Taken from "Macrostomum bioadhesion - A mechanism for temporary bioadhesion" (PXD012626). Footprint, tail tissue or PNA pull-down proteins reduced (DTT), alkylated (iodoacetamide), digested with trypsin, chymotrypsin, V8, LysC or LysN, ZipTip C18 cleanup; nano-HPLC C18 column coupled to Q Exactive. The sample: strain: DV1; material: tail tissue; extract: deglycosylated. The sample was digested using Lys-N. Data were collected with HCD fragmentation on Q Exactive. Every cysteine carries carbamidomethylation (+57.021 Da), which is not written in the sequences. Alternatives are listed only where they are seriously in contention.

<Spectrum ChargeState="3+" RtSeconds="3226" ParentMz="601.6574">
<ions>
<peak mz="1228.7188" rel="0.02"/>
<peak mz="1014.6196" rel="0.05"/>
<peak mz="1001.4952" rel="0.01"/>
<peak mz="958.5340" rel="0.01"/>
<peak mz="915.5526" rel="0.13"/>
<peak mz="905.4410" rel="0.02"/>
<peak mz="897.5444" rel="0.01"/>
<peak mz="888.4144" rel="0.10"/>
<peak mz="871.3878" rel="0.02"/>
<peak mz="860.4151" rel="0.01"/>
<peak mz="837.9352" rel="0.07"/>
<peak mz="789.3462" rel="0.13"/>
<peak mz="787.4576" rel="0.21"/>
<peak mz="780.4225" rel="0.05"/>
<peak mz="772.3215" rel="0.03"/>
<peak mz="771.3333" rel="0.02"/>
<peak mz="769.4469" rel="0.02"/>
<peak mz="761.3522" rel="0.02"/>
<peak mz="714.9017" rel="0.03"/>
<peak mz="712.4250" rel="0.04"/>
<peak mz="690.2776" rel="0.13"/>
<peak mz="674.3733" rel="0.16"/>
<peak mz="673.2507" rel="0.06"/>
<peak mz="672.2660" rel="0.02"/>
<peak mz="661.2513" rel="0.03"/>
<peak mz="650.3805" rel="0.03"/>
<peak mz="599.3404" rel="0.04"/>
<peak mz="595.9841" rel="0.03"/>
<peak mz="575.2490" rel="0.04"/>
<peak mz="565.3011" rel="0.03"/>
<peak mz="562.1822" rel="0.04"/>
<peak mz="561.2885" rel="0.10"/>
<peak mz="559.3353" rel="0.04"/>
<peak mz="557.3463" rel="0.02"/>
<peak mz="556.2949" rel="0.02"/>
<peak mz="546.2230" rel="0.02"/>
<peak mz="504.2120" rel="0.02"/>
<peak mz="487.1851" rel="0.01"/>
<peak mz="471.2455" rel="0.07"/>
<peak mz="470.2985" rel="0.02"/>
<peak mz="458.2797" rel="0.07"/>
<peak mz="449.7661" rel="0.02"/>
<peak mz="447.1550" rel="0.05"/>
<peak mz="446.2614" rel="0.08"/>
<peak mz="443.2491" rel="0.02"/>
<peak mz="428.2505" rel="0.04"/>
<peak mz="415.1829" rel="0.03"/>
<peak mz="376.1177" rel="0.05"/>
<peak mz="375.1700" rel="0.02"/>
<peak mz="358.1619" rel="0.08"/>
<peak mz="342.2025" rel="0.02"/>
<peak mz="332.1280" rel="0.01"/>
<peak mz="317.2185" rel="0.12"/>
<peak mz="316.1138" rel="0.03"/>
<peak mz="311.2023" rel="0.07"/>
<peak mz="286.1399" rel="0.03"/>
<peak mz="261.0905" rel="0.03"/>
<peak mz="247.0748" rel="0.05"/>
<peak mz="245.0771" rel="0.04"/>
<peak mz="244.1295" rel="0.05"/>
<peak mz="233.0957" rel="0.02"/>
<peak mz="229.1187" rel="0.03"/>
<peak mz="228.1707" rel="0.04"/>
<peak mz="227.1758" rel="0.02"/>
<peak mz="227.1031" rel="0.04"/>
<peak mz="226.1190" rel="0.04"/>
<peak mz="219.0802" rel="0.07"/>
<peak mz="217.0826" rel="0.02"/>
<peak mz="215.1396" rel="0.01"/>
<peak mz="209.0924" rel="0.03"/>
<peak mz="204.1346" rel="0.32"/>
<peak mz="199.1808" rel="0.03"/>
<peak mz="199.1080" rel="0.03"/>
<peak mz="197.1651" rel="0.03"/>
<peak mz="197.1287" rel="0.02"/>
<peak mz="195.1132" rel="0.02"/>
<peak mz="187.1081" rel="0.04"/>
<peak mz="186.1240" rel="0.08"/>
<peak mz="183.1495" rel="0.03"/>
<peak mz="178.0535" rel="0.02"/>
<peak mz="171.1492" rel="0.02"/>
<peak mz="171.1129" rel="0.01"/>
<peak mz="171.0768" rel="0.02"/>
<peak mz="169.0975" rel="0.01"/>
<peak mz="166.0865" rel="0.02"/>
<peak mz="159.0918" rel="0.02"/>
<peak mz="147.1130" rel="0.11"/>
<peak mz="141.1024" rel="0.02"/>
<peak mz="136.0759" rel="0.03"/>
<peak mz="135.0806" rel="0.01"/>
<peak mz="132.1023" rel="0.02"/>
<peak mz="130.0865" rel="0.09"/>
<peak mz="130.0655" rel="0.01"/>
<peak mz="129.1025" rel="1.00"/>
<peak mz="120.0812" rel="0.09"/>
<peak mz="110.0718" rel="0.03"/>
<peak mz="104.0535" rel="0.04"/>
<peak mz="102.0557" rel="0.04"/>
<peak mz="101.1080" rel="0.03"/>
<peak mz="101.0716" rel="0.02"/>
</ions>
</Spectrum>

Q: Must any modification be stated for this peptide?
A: No modifications to list.

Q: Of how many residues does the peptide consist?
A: 16 residues long.

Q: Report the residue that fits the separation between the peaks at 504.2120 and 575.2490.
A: A residue mass of 71.0371, that of alanine (A), matches the observed gap of 71.0370.

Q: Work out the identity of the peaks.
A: y1+ at 147.1130, y2+ at 204.1346, y3+ at 317.2185, y4+ at 446.2614, y5+ at 561.2885, y6+ at 674.3733, y7+ at 787.4576, y8+ at 915.5526, y8++ at 458.2797, y9+ at 1014.6196, y10++ at 557.3463, y11+ at 1228.7188, y12++ at 650.3805, y13++ at 714.9017, y14++ at 780.4225, y15++ at 837.9352, b2+ at 244.1295, b3+ at 375.1700, b4+ at 504.2120, b5+ at 575.2490, b6+ at 690.2776, b7+ at 789.3462, b8+ at 888.4144, b10++ at 565.3011, y1-H2O+ at 129.1025, y1-NH3+ at 130.0865, y2-H2O+ at 186.1240, y2-NH3+ at 187.1081, y4-H2O+ at 428.2505, y7-H2O+ at 769.4469, y8-H2O+ at 897.5444, y8-NH3++ at 449.7661, b2-H2O+ at 226.1190, b2-NH3+ at 227.1031, b4-NH3+ at 487.1851, b6-H2O+ at 672.2660, b6-NH3+ at 673.2507, b7-H2O+ at 771.3333, b7-NH3+ at 772.3215, b8-NH3+ at 871.3878, b10-H2O++ at 556.2949, a1+ at 101.1080, a7+ at 761.3522, a8+ at 860.4151, prec-NH3+++ at 595.9841, int. IG at 171.1129, int. LL-CO at 199.1808, int. DE-CO at 217.0826, int. DM-CO at 219.0802, int. LL at 227.1758, int. VK at 228.1707, int. LD at 229.1187, int. ME-CO at 233.0957, int. DE at 245.0771, int. DM at 247.0748, int. ME at 261.0905, int. ADV at 286.1399, int. EAD at 316.1138, int. MEA at 332.1280, int. LLD at 342.2025, int. LDE at 358.1619, int. DME at 376.1177, int. EADV at 415.1829, int. DMEA at 447.1550, int. KLLD at 470.2985, int. LLDE at 471.2455, E immonium at 102.0557, M immonium at 104.0535

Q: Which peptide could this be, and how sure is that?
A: KDMEADVVKLLDEIGK
Estimated confidence: 0.99
Could also be: none found

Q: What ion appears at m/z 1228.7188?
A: m/z: 1228.7188 | Ion: y11+ | Description: the last 11 residues (DVVKLLDEIGK), charge 1+